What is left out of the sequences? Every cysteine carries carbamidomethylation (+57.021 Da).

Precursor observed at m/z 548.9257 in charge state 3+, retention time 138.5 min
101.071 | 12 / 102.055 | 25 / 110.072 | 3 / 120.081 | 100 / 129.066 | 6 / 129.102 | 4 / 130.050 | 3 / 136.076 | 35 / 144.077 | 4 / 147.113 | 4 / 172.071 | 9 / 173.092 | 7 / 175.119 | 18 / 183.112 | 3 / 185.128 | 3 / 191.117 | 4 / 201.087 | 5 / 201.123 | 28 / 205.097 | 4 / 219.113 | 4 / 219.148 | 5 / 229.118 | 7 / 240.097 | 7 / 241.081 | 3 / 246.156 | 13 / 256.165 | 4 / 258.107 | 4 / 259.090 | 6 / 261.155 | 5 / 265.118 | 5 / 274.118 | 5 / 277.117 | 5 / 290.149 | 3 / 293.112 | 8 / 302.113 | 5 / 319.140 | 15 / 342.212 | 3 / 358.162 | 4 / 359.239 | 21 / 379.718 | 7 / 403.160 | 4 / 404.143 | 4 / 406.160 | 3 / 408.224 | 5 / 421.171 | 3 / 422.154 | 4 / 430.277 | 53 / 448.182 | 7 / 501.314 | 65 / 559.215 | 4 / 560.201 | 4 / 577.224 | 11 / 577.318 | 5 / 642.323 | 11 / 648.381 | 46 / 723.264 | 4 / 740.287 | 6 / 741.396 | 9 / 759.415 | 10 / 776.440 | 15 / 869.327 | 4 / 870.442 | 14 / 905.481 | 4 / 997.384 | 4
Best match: NGFEEYEQFAALAR [0.99]
Mods: none | Matched intensity: 81% | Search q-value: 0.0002
Fragment annotation:
101.071,immonium Q
102.055,immonium E
120.081,immonium F
136.076,immonium Y
144.077,a2
172.071,b2
175.119,y1
185.128,internal AL
191.117,internal FA-28
205.097,internal GF
219.113,internal FA
240.097,internal EQ-18
241.081,internal EE-18
246.156,y2
256.165,internal AAL
258.107,internal EQ
259.090,internal EE
265.118,internal EY-28
277.117,internal FE
290.149,internal FAA
293.112,internal EY
302.113,b3-17
319.140,b3
342.212,y3-17
359.239,y3
403.160,internal YEQ-18
404.143,internal EEY-18
406.160,internal FEE
421.171,internal YEQ
422.154,internal EEY
430.277,y4
448.182,b4
501.314,y5
559.215,b5-18
560.201,b5-17
577.224,b5
648.381,y6
723.264,b6-17
740.287,b6
759.415,y7-17
776.440,y7
869.327,b7
905.481,y8
997.384,b8
Apparently also in the isolation window: DLEVSFFGGK, 2+, precursor 549.78. Ions: y1 147.113, b2 229.118, y3 261.155, b3 358.162, y4 408.224, y6 642.323, y7 741.396

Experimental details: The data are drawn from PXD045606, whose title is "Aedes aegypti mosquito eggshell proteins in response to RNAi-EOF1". Species sampled: Aedes aegypti aegypti. Aedes aegypti females were injected with dsRNA against eggshell organizing factor 1 (EOF1) or a firefly luciferase control, then blood fed. Eggshells from mature follicles were isolated and their proteins compared by proteomics to find proteins changed by EOF1 knockdown. Digestion: trypsin. Spectra from Q Exactive Plus.